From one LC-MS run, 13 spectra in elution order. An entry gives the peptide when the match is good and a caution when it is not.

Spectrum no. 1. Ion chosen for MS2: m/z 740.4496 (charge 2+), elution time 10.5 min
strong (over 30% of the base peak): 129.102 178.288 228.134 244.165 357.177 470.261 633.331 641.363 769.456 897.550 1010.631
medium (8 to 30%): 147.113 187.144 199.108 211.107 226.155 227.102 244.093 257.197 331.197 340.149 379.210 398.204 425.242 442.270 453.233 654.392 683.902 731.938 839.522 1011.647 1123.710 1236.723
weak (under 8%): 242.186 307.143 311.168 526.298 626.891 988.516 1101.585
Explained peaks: 129.102 is y1-H2O, 147.113 is y1, 211.107 is b2-NH3, 226.155 is y2-H2O, 228.134 is b2, 242.186 is int. IK, 244.093 is int. NE, 244.165 is y2, 257.197 is int. KK, 331.197 is y3, 340.149 is b3-NH3, 357.177 is b3, 398.204 is int. PNVS, 453.233 is b4-NH3, 470.261 is b4, 526.298 is y5-H2O, 626.891 is y11²⁺, 641.363 is y6, 683.902 is y12²⁺, 731.938 is precursor-NH3²⁺, 769.456 is y7, 897.550 is y8, 1010.631 is y9, 1123.710 is y10, 1236.723 is b11
Hits:
  INELIKKPNVSPK: confident
Mods: none; Mass error: +1.7 ppm

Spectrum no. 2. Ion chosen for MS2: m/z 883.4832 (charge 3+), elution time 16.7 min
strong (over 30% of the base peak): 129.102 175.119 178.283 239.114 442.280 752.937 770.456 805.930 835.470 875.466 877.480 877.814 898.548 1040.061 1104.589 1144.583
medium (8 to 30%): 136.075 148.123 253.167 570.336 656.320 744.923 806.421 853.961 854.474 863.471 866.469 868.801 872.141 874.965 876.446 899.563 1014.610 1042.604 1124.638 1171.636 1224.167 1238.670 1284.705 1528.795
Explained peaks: 136.075 is Y immonium, 175.119 is y1, 442.280 is b4, 570.336 is b5, 752.937 is y13²⁺, 770.456 is y7, 853.961 is y15²⁺, 877.480 is precursor-H2O³⁺, 877.814 is precursor-NH3³⁺, 898.548 is y8, 1040.061 is y19²⁺, 1124.638 is y10-NH3, 1144.583 is b11, 1238.670 is y22²⁺
Hits:
  ATLRQPGFASDYSISRKPNSALLR: probable
Mods: none; Mass error: +3.1 ppm

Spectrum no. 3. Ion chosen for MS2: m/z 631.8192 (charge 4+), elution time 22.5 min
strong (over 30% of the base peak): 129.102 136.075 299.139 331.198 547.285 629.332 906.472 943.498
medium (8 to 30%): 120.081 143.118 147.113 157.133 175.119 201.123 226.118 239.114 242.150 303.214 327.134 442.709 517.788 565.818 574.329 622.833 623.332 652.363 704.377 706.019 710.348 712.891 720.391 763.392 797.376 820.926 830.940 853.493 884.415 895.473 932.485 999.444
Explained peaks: 136.075 is Y immonium, 143.118 is a2, 175.119 is y1, 303.214 is y2, 442.709 is y7²⁺, 547.285 is y4, 704.377 is b12-NH3²⁺, 706.019 is y17³⁺, 710.348 is y5, 712.891 is b12²⁺, 797.376 is y6, 820.926 is b14²⁺, 884.415 is y7, 999.444 is y8
Hits:
  GLTHPIRMLLEYTDSSYDEKR: probable
Mods: none; Mass error: +1.9 ppm

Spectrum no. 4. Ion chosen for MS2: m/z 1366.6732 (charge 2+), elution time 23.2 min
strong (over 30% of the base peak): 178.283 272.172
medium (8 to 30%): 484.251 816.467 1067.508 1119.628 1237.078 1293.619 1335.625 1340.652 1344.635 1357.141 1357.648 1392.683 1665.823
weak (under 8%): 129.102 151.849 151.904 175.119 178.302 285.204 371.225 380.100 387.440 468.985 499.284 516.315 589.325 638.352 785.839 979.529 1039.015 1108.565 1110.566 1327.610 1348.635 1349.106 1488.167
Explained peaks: 129.102 is y1-H2O, 285.204 is b2, 371.225 is y3-NH3, 499.284 is y4-NH3, 516.315 is y4, 816.467 is b7, 979.529 is b8, 1067.508 is y8, 1110.566 is b9, 1237.078 is b20²⁺, 1293.619 is b21²⁺, 1340.652 is b11, 1357.648 is precursor-H2O²⁺, 1392.683 is y11, 1665.823 is b14
Hits:
  KRGFEVVYMTEPIDEYC(cam)VQQLK: probable
Mods: carbamidomethylation on C17; Mass error: -1.1 ppm

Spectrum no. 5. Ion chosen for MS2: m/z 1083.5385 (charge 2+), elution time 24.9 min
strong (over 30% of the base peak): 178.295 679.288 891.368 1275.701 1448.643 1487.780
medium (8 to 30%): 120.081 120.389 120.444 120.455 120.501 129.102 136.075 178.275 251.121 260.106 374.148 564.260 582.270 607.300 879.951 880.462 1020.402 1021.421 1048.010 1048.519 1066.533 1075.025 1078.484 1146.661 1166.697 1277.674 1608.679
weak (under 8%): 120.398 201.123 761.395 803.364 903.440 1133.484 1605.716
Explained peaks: 120.081 is F immonium, 201.123 is int. LS, 251.121 is a2, 564.260 is b4, 679.288 is b5, 879.951 is y16²⁺, 891.368 is b7, 903.440 is b15²⁺, 1020.402 is b8, 1075.025 is precursor-NH3²⁺, 1133.484 is b9, 1146.661 is y11, 1275.701 is y12, 1487.780 is y14
Hits:
  FMERDPDELRFNAIALSAA: probable
Mods: none; Mass error: +2.3 ppm

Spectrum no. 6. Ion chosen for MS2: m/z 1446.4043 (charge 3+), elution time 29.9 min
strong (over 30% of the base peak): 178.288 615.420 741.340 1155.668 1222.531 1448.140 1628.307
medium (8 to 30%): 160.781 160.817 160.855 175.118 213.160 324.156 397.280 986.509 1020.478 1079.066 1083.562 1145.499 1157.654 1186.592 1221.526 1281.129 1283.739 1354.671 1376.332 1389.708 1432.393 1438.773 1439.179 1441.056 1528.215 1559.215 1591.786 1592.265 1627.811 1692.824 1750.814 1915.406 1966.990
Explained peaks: 175.118 is y1, 213.160 is b2, 397.280 is b4, 615.420 is y5, 986.509 is b16²⁺, 1083.562 is b9, 1155.668 is y11, 1186.592 is b20²⁺, 1283.739 is y12, 1627.811 is y29²⁺, 1628.307 is y29²⁺ M+1
Hits:
  VLLALFC(cam)HEPC(cam)RPLHQLATDSTFSMEQPGGTLDLTLIR: possible

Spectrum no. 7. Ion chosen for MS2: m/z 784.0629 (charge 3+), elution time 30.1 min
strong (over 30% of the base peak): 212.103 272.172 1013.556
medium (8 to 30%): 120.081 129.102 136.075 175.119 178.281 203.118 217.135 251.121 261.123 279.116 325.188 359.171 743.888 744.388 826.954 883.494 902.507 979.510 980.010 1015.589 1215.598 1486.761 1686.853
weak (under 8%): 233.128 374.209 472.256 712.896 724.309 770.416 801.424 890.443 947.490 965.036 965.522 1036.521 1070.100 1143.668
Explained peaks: 120.081 is F immonium, 136.075 is Y immonium, 175.119 is y1, 251.121 is y4²⁺, 272.172 is y2, 279.116 is b2, 325.188 is int. NLP, 359.171 is int. NPF, 472.256 is int. PFNL, 743.888 is y12²⁺, 744.388 is y12²⁺ M+1, 979.510 is y16²⁺, 980.010 is y16²⁺ M+1, 1036.521 is y17²⁺, 1486.761 is y12
Hits:
  FMNPFNLPNLYQKLENDPR: probable
Mods: none; Mass error: +3.9 ppm

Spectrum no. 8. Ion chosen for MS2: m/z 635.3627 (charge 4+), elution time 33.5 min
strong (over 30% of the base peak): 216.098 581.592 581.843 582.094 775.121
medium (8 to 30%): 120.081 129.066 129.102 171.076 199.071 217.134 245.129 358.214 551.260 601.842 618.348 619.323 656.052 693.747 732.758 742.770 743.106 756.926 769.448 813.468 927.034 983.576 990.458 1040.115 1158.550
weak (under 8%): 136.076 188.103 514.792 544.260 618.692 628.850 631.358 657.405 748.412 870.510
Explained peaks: 120.081 is F immonium, 129.102 is y1-H2O, 188.103 is a2, 199.071 is b2-NH3, 216.098 is b2, 217.134 is int. PF-CO, 245.129 is int. PF, 358.214 is int. PFI, 514.792 is y8²⁺, 581.592 is y19⁴⁺, 581.843 is y19⁴⁺ M+1, 582.094 is y19⁴⁺ M+2, 628.850 is y10²⁺, 656.052 is y16³⁺, 657.405 is y5, 693.747 is y17³⁺, 742.770 is y18³⁺, 743.106 is y18³⁺ M+1, 748.412 is y12-NH3²⁺, 756.926 is y12²⁺, 775.121 is y19³⁺, 813.468 is y13²⁺, 927.034 is y15²⁺, 983.576 is y16²⁺, 1040.115 is y17²⁺
Hits:
  TNPFILNILQKLDEEIEKRPK: confident
Mods: none; Mass error: -0.0 ppm

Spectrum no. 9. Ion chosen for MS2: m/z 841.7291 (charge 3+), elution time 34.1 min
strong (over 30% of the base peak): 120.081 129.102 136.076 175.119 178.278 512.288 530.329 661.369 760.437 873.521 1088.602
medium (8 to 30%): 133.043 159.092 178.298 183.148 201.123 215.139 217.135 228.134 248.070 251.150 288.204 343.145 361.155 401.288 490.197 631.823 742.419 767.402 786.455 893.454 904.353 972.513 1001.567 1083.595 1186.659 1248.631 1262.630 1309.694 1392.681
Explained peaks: 133.043 is a1, 175.119 is y1, 201.123 is int. SL, 228.134 is int. LN, 248.070 is b2, 288.204 is y2, 343.145 is b3-H2O, 361.155 is b3, 401.288 is y3, 490.197 is b4, 530.329 is y4, 661.369 is y5, 742.419 is y6-H2O, 760.437 is y6, 873.521 is y7, 904.353 is b8, 1001.567 is y8, 1088.602 is y9, 1248.631 is y10, 1392.681 is y12
Hits:
  C(cam)SLEGPMELNGSC(cam)SQLVMELLR: confident
Mods: carbamidomethylation on C1 and carbamidomethylation on C13; Mass error: +0.7 ppm

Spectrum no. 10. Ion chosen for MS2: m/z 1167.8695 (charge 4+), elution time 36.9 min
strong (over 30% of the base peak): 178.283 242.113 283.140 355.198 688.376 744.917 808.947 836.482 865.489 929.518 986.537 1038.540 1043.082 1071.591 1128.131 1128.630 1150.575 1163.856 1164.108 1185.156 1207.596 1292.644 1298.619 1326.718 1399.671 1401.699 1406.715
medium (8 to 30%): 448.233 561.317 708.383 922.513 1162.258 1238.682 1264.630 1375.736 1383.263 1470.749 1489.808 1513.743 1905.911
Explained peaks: 242.113 is b2, 283.140 is int. NPA, 355.198 is b3, 448.233 is y3, 561.317 is y4, 688.376 is b11²⁺, 708.383 is y5, 744.917 is b12²⁺, 808.947 is b13²⁺, 836.482 is y6, 865.489 is b14²⁺, 929.518 is b15²⁺, 986.537 is b16²⁺, 1038.540 is y8, 1043.082 is b17²⁺, 1071.591 is b18²⁺, 1128.131 is b19²⁺, 1128.630 is b19²⁺ M+1, 1150.575 is y20²⁺, 1185.156 is b20²⁺, 1207.596 is y21²⁺, 1238.682 is b10, 1292.644 is y23²⁺, 1298.619 is y10, 1375.736 is b11, 1399.671 is y11
Hits:
  (ac)-AQILPIRFQEHLQLQNLGINPANIGFSTLTMESDKFIC(cam)IR: confident
Mods: acetylation on the N-terminus and carbamidomethylation on C38; Mass error: +2.8 ppm

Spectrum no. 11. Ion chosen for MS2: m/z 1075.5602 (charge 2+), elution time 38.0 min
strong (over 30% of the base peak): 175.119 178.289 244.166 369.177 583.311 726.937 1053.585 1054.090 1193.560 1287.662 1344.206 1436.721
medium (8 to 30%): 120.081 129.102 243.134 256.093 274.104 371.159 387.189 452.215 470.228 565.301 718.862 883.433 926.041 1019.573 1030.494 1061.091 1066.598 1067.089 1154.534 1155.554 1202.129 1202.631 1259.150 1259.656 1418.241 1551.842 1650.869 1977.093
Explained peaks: 120.081 is F immonium, 129.102 is y1-H2O, 244.166 is y2, 256.093 is b3-H2O, 274.104 is b3, 369.177 is b4-H2O, 387.189 is b4, 583.311 is b6-H2O, 718.862 is y11²⁺, 1436.721 is y11, 1650.869 is y13
Hits:
  DASILTIPMHFWALFYPK: probable
Mods: none; Mass error: -0.6 ppm

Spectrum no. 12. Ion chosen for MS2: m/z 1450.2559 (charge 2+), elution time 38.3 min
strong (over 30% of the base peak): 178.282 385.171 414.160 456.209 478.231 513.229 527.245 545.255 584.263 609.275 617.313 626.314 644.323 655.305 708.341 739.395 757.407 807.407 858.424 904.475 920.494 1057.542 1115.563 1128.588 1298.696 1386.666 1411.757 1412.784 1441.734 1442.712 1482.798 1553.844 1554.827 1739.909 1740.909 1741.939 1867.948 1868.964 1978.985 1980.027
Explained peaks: 478.231 is y4, 527.245 is b5-H2O, 545.255 is b5, 609.275 is y5, 626.314 is b6-H2O, 644.323 is b6, 708.341 is y6, 739.395 is b7-H2O, 757.407 is b7, 807.407 is y7, 904.475 is b8, 920.494 is y8, 1057.542 is y9, 1128.588 is y10, 1298.696 is y12, 1411.757 is y13, 1441.734 is precursor-NH3²⁺, 1482.798 is y14, 1553.844 is y15, 1739.909 is y17, 1740.909 is y17 M+1, 1867.948 is y19, 1868.964 is y19 M+1, 1978.985 is y20-NH3, 1980.027 is b20
Hits:
  LSDQTVLFQGAGEAALGIAHLVVMAMEK: confident
Mods: none; Mass error: -0.4 ppm

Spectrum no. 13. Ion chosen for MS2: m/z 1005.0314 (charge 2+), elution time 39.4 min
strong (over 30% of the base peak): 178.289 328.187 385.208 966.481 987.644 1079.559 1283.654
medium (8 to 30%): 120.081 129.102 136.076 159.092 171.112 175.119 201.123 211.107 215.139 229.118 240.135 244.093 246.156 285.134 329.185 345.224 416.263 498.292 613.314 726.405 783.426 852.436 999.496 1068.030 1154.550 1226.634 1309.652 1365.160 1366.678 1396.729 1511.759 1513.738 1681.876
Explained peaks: 120.081 is F immonium, 136.076 is Y immonium, 171.112 is int. GI, 175.119 is y1, 201.123 is a2, 211.107 is b2-H2O, 229.118 is b2, 246.156 is y2, 328.187 is b3, 345.224 is y3, 385.208 is b4, 416.263 is y4, 498.292 is b5, 613.314 is b6, 726.405 is b7, 783.426 is b8, 852.436 is y7, 966.481 is y8, 1079.559 is y9, 1226.634 is y10, 1283.654 is y11, 1396.729 is y12, 1511.759 is y13, 1681.876 is y15
Hits:
  (ac)-SVVGIDLGFLNC(cam)YIAVAR: confident
Mods: acetylation on the N-terminus and carbamidomethylation on C12; Mass error: +1.5 ppm

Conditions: The origin of the sample is Mus musculus. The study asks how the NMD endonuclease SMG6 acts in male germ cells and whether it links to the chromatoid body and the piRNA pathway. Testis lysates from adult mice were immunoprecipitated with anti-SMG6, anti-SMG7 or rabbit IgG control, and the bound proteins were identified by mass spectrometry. Recorded for this sample: material: chromatoid body from testis; genotype: Smg6 germ-cell conditional knockout (Ngn3-Cre); extract: DDX4 immunoprecipitation (chromatoid body isolation). The proteins were cleaved with trypsin. Mass spectrometer LTQ Orbitrap Elite, fragmentation HCD.